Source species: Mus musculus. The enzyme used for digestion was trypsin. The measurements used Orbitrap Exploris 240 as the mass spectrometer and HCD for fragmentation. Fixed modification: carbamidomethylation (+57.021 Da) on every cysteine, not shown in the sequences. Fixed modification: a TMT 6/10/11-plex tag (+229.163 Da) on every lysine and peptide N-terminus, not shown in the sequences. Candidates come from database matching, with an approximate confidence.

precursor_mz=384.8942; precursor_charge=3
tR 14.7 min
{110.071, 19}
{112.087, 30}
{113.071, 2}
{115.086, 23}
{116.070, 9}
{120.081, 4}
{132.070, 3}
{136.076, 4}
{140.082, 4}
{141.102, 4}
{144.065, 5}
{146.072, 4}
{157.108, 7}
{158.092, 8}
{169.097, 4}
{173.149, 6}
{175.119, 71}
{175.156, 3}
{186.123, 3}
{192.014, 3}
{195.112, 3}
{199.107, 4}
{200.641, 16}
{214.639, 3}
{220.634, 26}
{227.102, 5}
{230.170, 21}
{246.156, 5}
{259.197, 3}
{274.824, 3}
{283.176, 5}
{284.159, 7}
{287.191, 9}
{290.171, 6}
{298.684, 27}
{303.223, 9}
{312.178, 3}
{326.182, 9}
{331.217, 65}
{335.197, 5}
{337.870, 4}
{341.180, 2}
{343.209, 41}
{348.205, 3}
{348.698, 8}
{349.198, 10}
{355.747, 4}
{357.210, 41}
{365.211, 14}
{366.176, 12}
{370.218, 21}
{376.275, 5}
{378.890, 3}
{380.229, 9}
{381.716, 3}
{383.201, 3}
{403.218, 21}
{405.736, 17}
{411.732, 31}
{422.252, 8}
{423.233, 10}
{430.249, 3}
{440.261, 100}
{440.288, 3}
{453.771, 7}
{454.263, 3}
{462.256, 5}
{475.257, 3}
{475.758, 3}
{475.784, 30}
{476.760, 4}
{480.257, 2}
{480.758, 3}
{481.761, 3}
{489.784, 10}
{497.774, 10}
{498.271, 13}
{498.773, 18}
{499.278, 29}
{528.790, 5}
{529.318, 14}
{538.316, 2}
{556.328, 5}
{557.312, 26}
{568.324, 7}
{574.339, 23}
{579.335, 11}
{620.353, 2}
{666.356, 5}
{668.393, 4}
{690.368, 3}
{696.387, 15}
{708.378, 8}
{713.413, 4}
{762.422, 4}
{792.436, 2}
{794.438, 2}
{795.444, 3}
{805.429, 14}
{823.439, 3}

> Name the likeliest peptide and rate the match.
TPERPPAR [almost certain, 99%]

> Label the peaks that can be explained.
112.087,imm(R-NH3)
141.102,internal-PA-CO
157.108,y1-H2O
158.092,y1-NH3
169.097,internal-PA
175.119,y1
195.112,internal-PP
199.107,internal-PE-CO
220.634,y4++
227.102,internal-PE
230.170,intact tag
246.156,y2
274.824,y7+++
290.171,y5-NH3++
298.684,y5++
303.223,a1
326.182,y3-NH3
331.217,b1
343.209,y3
348.205,b4-H2O++
348.698,b4-NH3++
357.210,b4++
378.890,p-H2O+++
383.201,internal-PER
403.218,y7-NH3++
405.736,b5++
411.732,y7++
422.252,y4-H2O
423.233,y4-NH3
440.261,y4
454.263,b6++
480.257,internal-PERP
489.784,b7++
529.318,a3
557.312,b3
579.335,y5-NH3
696.387,b4-NH3
708.378,y6-NH3
713.413,b4
805.429,y7-NH3